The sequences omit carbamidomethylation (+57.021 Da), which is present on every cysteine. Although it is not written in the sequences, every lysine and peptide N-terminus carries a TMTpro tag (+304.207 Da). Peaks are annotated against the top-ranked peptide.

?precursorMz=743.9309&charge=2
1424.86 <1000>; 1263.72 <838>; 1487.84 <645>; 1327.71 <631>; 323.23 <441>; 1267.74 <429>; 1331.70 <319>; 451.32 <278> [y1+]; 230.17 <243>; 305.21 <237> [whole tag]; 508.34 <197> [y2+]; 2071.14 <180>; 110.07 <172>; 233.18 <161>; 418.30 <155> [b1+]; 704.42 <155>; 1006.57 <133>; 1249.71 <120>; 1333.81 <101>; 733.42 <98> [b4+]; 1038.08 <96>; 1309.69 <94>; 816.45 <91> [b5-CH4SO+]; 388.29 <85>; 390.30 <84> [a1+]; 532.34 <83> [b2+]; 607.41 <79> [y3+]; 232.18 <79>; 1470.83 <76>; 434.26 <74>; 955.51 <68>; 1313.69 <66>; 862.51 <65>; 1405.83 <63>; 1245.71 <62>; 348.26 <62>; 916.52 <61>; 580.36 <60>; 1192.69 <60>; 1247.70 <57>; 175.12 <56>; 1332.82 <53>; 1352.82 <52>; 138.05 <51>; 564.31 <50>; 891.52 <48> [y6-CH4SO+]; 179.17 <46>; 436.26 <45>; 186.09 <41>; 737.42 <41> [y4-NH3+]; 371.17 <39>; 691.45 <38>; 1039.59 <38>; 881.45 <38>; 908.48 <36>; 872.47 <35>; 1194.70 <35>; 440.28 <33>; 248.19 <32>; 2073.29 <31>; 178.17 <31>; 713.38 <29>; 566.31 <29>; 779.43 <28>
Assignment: LNSNM(+15.99)VGK
Match probability: 90%
Molecular formula: C51[13C]14H113N13[15N]4O19S

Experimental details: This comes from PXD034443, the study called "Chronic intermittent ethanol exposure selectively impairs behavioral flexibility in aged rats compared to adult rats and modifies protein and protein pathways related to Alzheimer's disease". The sample derives from Rattus norvegicus. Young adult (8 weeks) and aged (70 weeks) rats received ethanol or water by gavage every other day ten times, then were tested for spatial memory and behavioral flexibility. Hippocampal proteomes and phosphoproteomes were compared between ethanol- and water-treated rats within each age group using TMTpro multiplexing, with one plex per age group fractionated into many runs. Sample details: material: hippocampus; time: aged (70 weeks old at start); tmt mix: ethanol gavage and water gavage rats; fraction: 10. Enzyme used for proteolysis: trypsin. Instrument = Q Exactive HF.